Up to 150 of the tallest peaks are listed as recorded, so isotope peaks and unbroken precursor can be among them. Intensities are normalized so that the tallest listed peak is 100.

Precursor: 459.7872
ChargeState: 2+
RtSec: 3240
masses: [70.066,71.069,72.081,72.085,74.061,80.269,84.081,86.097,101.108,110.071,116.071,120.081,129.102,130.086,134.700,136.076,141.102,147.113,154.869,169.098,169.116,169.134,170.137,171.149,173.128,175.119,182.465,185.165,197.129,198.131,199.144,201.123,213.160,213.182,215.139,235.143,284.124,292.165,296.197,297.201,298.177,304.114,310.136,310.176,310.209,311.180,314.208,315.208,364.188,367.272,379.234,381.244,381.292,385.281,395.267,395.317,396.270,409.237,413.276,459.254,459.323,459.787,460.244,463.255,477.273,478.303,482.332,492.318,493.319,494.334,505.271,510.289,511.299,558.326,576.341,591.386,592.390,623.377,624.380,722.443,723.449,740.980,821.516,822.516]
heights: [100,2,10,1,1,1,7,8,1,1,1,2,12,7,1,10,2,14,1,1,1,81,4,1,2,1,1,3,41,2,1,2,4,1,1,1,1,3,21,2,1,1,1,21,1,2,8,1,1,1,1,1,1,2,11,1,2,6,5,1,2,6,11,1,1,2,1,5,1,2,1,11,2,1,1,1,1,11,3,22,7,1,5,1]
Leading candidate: PVVITVYK
Confidence: firm, 99%
Calculated mass: 917.5586 Da; Mass error: +1.4 ppm; Explained intensity: 87%; Bond coverage: 6 of 7; Precursor neutral mass: 917.560 Da
Annotated peaks: 70.066: imm. P; 71.069: imm. P isotope; 72.081: imm. V; 74.061: imm. T; 84.081: imm. K-NH3; 86.097: imm. L/I; 101.108: imm. K; 129.102: y(1)-H2O; 130.086: y(1)-NH3; 136.076: imm. Y; 147.113: y(1); 169.134: a(2); 170.137: a(2) isotope; 171.149: int(VV-CO); 173.128: int(TV-CO); 185.165: int(VI-CO); 197.129: b(2); 198.131: b(2) isotope; 199.144: int(VV); 201.123: int(TV); 213.160: int(VI); 215.139: int(IT); 292.165: y(2)-H2O; 296.197: b(3); 297.201: b(3) isotope; 310.176: y(2); 311.180: y(2) isotope; 314.208: int(VIT); 315.208: int(VIT) isotope; 364.188: int(TVY); 413.276: int(VVIT); 459.787: prec++; 477.273: int(ITVY); 492.318: b(5)-H2O; 493.319: b(5)-H2O isotope; 510.289: y(4); 591.386: b(6)-H2O; 592.390: b(6)-H2O isotope; 623.377: y(5); 624.380: y(5) isotope; 722.443: y(6); 723.449: y(6) isotope; 821.516: y(7); 822.516: y(7) isotope

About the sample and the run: This sample is of Maribacter sp. MAR_2009_72 origin. Conditions of this sample: strain: MAR_2009_72 (DSM 29384); material: cells; medium: HaHa_100V with 0.3 g/L casamino acids; treatment: galactose; dose: 2 g/L; time: harvest at OD600 0.25. Protein cleavage by trypsin. Mass spectrometer Q Exactive HF, fragmentation HCD.